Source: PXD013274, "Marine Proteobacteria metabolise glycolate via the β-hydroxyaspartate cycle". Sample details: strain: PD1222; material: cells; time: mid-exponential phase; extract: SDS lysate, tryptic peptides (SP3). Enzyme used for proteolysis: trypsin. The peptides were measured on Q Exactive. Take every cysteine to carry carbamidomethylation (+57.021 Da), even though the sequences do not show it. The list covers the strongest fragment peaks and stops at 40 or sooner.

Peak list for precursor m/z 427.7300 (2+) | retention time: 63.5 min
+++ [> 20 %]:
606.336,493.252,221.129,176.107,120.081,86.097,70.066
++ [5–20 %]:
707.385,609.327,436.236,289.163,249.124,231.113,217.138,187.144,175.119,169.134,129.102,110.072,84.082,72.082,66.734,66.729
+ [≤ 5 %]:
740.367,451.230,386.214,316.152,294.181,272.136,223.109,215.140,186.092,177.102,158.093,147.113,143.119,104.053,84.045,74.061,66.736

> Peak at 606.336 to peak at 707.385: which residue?
The step is 101.049; threonine (T) has residue mass 101.048 and matches it.

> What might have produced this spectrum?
{"FTLGFGGR": "99%"}

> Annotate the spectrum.
86.097 [immonium L/I]; 120.081 [immonium F]; 493.252 [y(5)]; 606.336 [y(6)]; 221.129 [a(2)]; 231.113 [b(2)-H2O]; 249.124 [b(2)]; 707.385 [y(7)]; 289.163 [y(3)]; 175.119 [y(1)]; 187.144 [int(TL-CO)]; 436.236 [y(4)]; 272.136 [y(3)-NH3]; 74.061 [immonium T]; 215.140 [int(TL)]; 158.093 [y(1)-NH3]

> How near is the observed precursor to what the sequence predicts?
Using the theoretical m/z of 427.7296, one obtains an error of +0.9 ppm.

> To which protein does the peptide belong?
Alpha-1,4 glucan phosphorylase (Pden_4429, A1BAE9), residues 182 to 189.

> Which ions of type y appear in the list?
y1, y3, y4, y5, y6 and y7.

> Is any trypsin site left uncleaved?
None.